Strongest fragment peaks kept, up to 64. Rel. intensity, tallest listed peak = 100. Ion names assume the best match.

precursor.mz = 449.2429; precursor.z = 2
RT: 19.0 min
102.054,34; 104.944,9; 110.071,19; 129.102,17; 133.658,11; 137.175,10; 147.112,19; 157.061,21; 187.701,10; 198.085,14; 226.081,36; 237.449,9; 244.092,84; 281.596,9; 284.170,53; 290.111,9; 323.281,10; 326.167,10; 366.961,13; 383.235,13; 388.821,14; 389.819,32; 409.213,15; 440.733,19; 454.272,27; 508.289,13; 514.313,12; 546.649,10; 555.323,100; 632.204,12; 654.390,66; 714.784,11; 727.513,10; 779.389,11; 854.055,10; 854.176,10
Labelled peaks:
ion	m/z
y1+ +K	147.112
y2+ +H	284.170
y3+ +V	383.235
y4+ +A	454.272
y5+ +T	555.323
y6+ +V	654.390
b2+ +[+42.0106]-SN	244.092
y1-H2O+	129.102
b2-H2O+	226.081
a1+	102.054
parent-NH3++	440.733
immonium H	110.071
Putative peptide: [+42.0106]-SNVTAVHK - 0.99
Modifications: acetylation on the N-terminus | Chemical formula: C38H64N12O13 | Monoisotopic mass: 896.4716 Da | Precursor error: -0.4 ppm | Intensity explained: 62% | Bonds covered: 6 of 7 | From protein: Isocitrate dehydrogenase [NAD] subunit alpha, mitochondrial (IDH3A, P50213) | Residues: 193-200 | Precursor neutral mass: 896.471 Da | Stretches of unproven order: S1-N2

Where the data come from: Sample source (organism): Homo sapiens. The digestion used trypsin. Tandem mass spectra were obtained by HCD.